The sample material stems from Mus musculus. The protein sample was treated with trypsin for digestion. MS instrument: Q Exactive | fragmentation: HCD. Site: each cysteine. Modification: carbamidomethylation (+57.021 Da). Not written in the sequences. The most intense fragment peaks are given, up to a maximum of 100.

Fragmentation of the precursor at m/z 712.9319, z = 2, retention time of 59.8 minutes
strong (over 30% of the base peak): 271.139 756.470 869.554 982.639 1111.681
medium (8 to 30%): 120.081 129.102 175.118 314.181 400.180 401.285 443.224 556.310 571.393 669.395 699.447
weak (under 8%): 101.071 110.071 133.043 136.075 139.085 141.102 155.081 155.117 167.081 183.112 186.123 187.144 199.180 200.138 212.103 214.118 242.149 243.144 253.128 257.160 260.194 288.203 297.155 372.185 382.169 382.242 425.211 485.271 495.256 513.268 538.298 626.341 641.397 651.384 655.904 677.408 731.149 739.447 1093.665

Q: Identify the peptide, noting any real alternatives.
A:
* AK[GG]ELLGQGLLLR, high, 99%

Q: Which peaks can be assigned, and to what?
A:
imm(Q): 101.07
y1: 175.12
y2: 288.20
b2-NH3: 297.16
b2: 314.18
internal-K[GG]E: 372.19
y3: 401.29
b3-H2O: 425.21
b3: 443.22
internal-K[GG]EL: 485.27
b4-H2O: 538.30
b4: 556.31
y5: 571.39
a5: 641.40
b5-H2O: 651.38
b5: 669.40
y11²⁺: 677.41
y6: 699.45
y7-NH3: 739.45
y7: 756.47
y8: 869.55
y9: 982.64
y10-H2O: 1093.67
y10: 1111.68

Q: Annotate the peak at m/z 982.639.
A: m/z 982.639 = y9; the last 9 residues (LLGQGLLLR), charge 1+.

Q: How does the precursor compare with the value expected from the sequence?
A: Expected m/z 712.9328; deviation -1.3 ppm.